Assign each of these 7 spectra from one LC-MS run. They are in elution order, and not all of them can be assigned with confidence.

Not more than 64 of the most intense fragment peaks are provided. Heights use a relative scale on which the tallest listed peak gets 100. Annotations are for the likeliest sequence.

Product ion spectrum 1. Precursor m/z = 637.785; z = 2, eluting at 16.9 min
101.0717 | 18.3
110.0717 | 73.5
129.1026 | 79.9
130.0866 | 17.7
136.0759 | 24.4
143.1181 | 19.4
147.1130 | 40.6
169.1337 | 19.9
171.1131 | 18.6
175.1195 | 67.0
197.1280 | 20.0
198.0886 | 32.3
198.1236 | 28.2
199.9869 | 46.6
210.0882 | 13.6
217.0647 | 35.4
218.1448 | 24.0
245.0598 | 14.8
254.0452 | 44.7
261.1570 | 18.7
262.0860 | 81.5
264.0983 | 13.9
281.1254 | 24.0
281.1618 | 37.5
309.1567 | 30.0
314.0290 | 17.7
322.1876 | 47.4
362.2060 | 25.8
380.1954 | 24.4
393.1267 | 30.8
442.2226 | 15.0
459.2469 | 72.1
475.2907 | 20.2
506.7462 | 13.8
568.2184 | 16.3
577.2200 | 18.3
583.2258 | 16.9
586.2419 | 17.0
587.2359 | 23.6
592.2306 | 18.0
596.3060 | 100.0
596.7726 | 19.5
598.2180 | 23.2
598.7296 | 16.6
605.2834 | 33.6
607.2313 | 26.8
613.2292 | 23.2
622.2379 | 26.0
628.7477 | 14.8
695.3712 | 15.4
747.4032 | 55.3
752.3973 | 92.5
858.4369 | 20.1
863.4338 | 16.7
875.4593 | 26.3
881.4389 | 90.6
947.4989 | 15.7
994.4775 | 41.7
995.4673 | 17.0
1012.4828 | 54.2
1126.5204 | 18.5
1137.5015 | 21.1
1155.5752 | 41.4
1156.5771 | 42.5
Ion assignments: [(596.3060, "y4"), (752.3973, "y6"), (881.4389, "y7"), (262.0860, "b2"), (110.0717, "immonium H"), (459.2469, "y3"), (175.1195, "y1"), (1012.4828, "y8"), (322.1876, "y2"), (994.4775, "y8-H2O"), (605.2834, "precursor-CH4SO²⁺"), (198.0886, "b2-CH4SO"), (393.1267, "b3"), (1126.5204, "y9"), (863.4338, "y7-H2O"), (695.3712, "y5"), (442.2226, "y3-NH3"), (245.0598, "b2-NH3"), (506.7462, "y8²⁺")]
ID: M(ox)NMEGVHHFR with an M+1 precursor (99%)
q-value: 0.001
Order taken from the database: none

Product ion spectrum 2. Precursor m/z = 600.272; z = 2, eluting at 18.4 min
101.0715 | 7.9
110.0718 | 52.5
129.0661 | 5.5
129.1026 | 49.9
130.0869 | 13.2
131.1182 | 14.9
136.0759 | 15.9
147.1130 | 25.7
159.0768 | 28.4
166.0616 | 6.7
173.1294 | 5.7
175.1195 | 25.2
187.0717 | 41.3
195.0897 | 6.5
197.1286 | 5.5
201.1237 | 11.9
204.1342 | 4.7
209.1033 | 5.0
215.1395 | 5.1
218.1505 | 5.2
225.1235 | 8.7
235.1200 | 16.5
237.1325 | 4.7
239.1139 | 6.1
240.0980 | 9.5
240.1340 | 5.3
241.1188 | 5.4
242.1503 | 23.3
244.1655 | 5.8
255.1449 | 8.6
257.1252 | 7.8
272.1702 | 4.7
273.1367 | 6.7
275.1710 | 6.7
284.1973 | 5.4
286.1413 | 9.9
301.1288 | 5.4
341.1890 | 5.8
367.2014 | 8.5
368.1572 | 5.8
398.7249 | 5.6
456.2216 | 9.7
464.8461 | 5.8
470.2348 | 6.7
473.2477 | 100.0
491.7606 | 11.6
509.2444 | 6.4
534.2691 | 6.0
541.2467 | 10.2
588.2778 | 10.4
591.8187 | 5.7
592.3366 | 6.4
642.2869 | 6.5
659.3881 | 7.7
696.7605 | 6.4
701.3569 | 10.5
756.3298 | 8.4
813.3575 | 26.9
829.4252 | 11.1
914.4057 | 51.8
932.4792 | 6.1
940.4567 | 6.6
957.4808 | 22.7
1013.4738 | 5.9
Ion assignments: [(914.4057, "y8"), (129.1026, "y1-H2O"), (187.0717, "b2"), (159.0768, "a2"), (813.3575, "y7"), (147.1130, "y1"), (136.0759, "immonium Y"), (130.0869, "y1-NH3"), (541.2467, "y4"), (286.1413, "b3"), (367.2014, "y3"), (756.3298, "y6"), (642.2869, "y5"), (1013.4738, "y9")]
ID: DAVTGNTC(pam)GYK (99%)
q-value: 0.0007
Peptide ends: one end was not made by the enzyme
Order taken from the database: D1-A2, G9-Y10

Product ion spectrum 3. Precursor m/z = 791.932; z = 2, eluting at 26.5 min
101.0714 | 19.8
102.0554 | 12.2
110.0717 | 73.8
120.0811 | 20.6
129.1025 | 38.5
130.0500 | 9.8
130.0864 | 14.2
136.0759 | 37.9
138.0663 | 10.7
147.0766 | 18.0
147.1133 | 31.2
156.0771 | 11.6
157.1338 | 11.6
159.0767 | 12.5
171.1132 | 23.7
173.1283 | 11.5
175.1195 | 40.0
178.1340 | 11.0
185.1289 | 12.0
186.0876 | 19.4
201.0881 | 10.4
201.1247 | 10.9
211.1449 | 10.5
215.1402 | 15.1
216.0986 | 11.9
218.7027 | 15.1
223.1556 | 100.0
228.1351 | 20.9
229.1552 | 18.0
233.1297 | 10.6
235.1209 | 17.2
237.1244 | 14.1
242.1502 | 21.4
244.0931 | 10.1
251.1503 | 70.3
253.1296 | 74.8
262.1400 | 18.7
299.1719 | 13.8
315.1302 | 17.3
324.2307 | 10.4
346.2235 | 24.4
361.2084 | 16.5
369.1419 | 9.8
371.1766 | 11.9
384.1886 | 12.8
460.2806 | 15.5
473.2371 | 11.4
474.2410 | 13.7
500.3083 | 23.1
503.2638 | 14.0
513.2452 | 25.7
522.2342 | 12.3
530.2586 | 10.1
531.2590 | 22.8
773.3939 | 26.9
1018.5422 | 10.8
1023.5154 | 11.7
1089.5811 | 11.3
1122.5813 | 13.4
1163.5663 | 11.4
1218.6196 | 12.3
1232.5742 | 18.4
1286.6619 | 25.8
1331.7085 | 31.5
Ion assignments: [(223.1556, "a2"), (110.0717, "immonium H"), (251.1503, "b2"), (129.1025, "y1-H2O"), (1331.7085, "y13"), (147.1133, "y1"), (346.2235, "b3-H2O"), (262.1400, "y2"), (361.2084, "y3"), (460.2806, "y4"), (130.0864, "y1-NH3"), (1122.5813, "b11"), (1218.6196, "y12"), (102.0554, "immonium E"), (1023.5154, "b10"), (1089.5811, "y11"), (1018.5422, "y10")]
ID: HIIEATGDSVVVVDK with an M+1 precursor (99%)
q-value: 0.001
Order taken from the database: H1-I2, T6-V10

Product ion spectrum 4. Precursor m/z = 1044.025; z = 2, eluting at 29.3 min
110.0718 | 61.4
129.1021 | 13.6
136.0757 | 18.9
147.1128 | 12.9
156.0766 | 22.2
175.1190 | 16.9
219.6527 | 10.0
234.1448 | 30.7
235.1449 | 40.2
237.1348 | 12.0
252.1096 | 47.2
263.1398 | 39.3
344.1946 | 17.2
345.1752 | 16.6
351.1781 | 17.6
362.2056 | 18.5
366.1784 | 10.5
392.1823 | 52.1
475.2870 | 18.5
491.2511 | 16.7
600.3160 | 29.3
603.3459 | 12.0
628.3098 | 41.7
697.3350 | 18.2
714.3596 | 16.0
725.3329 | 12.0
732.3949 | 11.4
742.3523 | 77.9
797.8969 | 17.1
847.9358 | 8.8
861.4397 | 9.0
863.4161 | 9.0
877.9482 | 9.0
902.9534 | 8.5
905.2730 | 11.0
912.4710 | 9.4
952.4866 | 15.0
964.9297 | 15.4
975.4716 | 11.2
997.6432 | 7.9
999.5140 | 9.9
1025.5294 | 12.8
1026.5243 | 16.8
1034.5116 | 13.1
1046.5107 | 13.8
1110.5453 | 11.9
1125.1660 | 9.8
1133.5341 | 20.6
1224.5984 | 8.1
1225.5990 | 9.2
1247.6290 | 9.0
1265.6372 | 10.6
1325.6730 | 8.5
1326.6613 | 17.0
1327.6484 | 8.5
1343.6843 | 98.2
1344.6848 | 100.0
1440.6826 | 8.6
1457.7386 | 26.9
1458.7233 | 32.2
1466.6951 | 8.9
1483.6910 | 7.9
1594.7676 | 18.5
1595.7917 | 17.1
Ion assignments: [(1344.6848, "y12 13C"), (1343.6843, "y12"), (742.3523, "b6"), (110.0718, "immonium H"), (392.1823, "b3"), (252.1096, "int HN"), (628.3098, "b5"), (235.1449, "a2"), (263.1398, "b2"), (234.1448, "y2"), (600.3160, "a5"), (1457.7386, "y13"), (1133.5341, "y10"), (136.0757, "immonium Y"), (1594.7676, "y14"), (362.2056, "y3"), (475.2870, "y4"), (351.1781, "int VHN"), (344.1946, "y3-H2O"), (797.8969, "y14²⁺"), (1326.6613, "y12-NH3"), (491.2511, "b4"), (345.1752, "y3-NH3"), (714.3596, "a6"), (952.4866, "b8"), (1046.5107, "y9"), (129.1021, "y1-H2O"), (1034.5116, "precursor-NH3²⁺"), (147.1128, "y1"), (603.3459, "y5"), (725.3329, "b6-NH3"), (237.1348, "int VH"), (1110.5453, "b10"), (732.3949, "y6"), (975.4716, "y8"), (366.1784, "int EVH"), (1225.5990, "b11 13C"), (861.4397, "y7"), (1440.6826, "y13-NH3"), (1325.6730, "y12-H2O"), (902.9534, "y16-H2O²⁺"), (1224.5984, "b11")]
ID: YVEVHNPLSANEEQLQSK with an M+2 precursor (99%)
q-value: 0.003
Order taken from the database: Y1-V2, P7-L8

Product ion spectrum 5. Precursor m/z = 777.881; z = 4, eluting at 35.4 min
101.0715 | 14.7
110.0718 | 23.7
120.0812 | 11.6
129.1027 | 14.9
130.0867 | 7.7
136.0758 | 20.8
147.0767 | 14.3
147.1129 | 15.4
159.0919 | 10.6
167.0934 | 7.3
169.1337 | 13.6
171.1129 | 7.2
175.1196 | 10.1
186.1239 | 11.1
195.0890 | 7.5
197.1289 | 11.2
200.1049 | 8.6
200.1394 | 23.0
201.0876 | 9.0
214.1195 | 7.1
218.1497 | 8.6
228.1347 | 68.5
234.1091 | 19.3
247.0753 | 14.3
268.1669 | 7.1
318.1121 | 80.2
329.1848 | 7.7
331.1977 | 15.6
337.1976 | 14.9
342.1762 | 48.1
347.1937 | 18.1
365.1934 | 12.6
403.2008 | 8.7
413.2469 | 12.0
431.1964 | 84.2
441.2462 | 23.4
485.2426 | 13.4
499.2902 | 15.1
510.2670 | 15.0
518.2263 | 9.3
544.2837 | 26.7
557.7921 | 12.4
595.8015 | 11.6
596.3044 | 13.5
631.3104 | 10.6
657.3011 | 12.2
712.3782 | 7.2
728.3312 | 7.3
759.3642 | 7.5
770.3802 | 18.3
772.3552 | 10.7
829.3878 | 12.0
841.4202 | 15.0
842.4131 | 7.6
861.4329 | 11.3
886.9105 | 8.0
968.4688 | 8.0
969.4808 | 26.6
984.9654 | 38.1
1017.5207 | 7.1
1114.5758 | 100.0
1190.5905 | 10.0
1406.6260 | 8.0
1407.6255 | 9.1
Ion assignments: [(984.9654, "y18²⁺"), (969.4808, "b9"), (110.0718, "immonium H"), (136.0758, "immonium Y"), (770.3802, "b7"), (510.2670, "y4"), (841.4202, "b8"), (101.0715, "immonium Q"), (485.2426, "b9²⁺"), (657.3011, "b6"), (829.3878, "y7"), (120.0812, "immonium F"), (772.3552, "y6"), (175.1196, "y1"), (1407.6255, "y12 13C"), (886.9105, "y16²⁺"), (1406.6260, "y12"), (329.1848, "int VATG"), (268.1669, "int VAP")]
ID: IYHDAGIAQVAPVATGHGYTQQGFDTSFR with an M+1 precursor (90%)
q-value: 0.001
Order taken from the database: I1-G6, V10-A11, P12-V13, A14-H17, G18-Q22, F24-D25, T26-F28

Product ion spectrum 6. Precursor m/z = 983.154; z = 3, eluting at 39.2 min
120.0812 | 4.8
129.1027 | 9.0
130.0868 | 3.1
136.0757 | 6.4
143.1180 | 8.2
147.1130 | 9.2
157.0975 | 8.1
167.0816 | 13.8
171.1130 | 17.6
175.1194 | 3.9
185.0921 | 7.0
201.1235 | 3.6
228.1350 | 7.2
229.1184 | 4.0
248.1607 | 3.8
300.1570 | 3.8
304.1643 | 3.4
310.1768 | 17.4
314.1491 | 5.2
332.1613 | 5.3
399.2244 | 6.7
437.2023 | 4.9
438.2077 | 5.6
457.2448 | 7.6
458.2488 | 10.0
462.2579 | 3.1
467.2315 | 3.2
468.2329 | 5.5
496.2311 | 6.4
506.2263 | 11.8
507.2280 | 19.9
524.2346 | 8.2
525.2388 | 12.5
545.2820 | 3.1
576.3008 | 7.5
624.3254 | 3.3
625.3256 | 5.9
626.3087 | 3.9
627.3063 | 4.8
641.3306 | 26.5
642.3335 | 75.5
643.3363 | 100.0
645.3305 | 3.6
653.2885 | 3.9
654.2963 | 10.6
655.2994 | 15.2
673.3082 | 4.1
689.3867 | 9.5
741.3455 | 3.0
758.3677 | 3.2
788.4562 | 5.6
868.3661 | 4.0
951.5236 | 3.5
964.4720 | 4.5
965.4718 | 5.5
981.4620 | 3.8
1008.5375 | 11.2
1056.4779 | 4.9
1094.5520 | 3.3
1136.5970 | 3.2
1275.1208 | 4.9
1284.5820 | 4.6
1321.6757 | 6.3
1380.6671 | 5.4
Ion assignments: [(641.3306, "b6-H2O"), (171.1130, "b2"), (1008.5375, "y9"), (689.3867, "y6"), (147.1130, "y1"), (129.1027, "y1-H2O"), (143.1180, "a2"), (576.3008, "y5"), (399.2244, "b4"), (136.0757, "immonium Y"), (788.4562, "y7"), (1380.6671, "y12"), (1275.1208, "y23²⁺"), (248.1607, "y2"), (300.1570, "int ALD"), (951.5236, "y8"), (1136.5970, "y10"), (462.2579, "y4"), (130.0868, "y1-NH3")]
ID: VALDPYTTHGQDGVIDEQGYVINDVTK (45%) or VALDPYTTHGQDGVLDEQGYVINDVTK (45%)
I/L variants: identical fragment masses.

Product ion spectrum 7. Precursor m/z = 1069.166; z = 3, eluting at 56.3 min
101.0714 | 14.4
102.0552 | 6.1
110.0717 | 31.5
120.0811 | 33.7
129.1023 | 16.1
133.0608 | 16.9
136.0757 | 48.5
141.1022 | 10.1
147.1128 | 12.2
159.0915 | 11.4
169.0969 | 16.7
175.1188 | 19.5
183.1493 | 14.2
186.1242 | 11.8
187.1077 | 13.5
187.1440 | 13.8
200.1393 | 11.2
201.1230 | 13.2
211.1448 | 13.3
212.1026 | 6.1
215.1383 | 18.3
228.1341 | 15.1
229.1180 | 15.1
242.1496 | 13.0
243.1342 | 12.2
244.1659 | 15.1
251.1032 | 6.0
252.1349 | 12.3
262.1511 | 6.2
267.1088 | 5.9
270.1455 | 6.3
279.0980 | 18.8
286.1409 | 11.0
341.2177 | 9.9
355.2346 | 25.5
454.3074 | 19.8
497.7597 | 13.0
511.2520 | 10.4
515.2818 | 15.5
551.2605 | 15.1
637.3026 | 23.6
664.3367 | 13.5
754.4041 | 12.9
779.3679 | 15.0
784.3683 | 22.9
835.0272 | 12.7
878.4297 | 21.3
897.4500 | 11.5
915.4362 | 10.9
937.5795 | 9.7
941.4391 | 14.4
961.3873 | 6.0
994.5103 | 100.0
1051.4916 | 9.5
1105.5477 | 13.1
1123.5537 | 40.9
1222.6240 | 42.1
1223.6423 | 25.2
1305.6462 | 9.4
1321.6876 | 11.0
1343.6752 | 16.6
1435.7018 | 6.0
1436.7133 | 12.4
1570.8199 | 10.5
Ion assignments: [(994.5103, "y9"), (136.0757, "immonium Y"), (1222.6240, "y11"), (1123.5537, "y10"), (120.0811, "immonium F"), (110.0717, "immonium H"), (637.3026, "y6"), (784.3683, "y7"), (175.1188, "y1"), (279.0980, "b2"), (215.1383, "int EL-CO"), (229.1180, "int DI"), (183.1493, "int PL-CO"), (211.1448, "int PL"), (201.1230, "int DI-CO"), (1105.5477, "y10-H2O"), (497.7597, "y9²⁺"), (243.1342, "int EL"), (897.4500, "y8"), (1321.6876, "y12"), (102.0552, "immonium E"), (251.1032, "a2"), (267.1088, "int HE")]
ID: YDTSELC(pam)DIYHEEVNVVEPLFSNFGGR with an M+2 precursor (70%) or YDTSELC(pam)DIYHEEVN(deam)VVEPLFSNFGGR with an M+1 precursor (20%)
Either deamidation, or the instrument picked a heavier isotope.

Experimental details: The protease here was trypsin. The measurements were made on Q Exactive.